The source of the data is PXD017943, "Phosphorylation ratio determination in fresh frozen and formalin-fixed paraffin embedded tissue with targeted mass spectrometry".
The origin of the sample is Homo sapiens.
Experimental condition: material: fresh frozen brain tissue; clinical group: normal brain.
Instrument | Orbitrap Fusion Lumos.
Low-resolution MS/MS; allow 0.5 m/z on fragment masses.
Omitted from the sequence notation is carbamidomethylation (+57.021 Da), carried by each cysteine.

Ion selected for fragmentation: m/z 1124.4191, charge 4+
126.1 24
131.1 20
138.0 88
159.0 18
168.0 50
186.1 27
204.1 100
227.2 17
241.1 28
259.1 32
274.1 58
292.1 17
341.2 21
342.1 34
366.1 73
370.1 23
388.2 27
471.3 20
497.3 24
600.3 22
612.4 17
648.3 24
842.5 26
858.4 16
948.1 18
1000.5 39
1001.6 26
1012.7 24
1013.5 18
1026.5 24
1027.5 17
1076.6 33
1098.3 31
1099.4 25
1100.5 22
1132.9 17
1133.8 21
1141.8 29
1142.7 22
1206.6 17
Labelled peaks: no ion series assigned
Peptide: unidentified